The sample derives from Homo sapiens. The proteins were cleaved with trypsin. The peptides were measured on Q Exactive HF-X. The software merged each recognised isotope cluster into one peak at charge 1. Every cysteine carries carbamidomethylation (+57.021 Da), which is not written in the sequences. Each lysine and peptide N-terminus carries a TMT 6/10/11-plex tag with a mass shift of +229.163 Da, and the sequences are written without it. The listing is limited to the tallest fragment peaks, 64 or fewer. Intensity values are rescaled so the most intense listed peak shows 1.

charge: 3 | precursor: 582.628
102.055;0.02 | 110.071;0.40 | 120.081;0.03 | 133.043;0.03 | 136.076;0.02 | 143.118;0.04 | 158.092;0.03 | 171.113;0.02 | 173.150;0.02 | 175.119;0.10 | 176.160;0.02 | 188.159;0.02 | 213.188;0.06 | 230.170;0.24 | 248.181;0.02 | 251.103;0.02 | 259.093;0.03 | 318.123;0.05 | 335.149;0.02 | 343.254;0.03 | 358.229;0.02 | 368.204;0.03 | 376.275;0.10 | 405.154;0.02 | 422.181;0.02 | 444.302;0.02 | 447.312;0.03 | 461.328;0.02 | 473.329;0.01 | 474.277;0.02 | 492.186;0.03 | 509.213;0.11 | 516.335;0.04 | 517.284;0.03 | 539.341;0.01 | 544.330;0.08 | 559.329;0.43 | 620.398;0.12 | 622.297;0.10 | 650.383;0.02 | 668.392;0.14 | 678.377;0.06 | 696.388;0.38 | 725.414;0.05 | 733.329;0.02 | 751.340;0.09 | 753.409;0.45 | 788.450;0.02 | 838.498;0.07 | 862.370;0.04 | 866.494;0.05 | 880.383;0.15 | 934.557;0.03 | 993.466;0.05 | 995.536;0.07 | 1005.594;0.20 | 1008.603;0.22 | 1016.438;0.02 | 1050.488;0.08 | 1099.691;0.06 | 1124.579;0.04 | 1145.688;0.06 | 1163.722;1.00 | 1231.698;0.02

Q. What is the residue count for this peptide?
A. Its length is 13 residues.

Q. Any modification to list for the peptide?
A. The answer is no.

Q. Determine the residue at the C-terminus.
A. R (arginine).

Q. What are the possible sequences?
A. LTDHGLEEISSCR
Confidence: 99%

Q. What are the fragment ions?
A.
* 102.055 = imm. E
* 110.071 = imm. H
* 133.043 = imm. C(cam)
* 143.118 = internal GL-CO
* 158.092 = y(1)-NH3
* 171.113 = internal GL
* 175.119 = y(1)
* 230.170 = cleaved tag
* 259.093 = internal EE
* 318.123 = y(2)-NH3
* 335.149 = y(2)
* 343.254 = b(1)
* 368.204 = b(5)-H2O++
* 405.154 = y(3)-NH3
* 422.181 = y(3)
* 444.302 = b(2)
* 492.186 = y(4)-NH3
* 509.213 = y(4)
* 559.329 = b(3)
* 622.297 = y(5)
* 668.392 = a(4)
* 678.377 = b(4)-H2O
* 696.388 = b(4)
* 725.414 = a(5)
* 733.329 = y(6)-H2O
* 751.340 = y(6)
* 753.409 = b(5)
* 838.498 = a(6)
* 862.370 = y(7)-H2O
* 866.494 = b(6)
* 880.383 = y(7)
* 993.466 = y(8)
* 995.536 = b(7)
* 1050.488 = y(9)
* 1124.579 = b(8)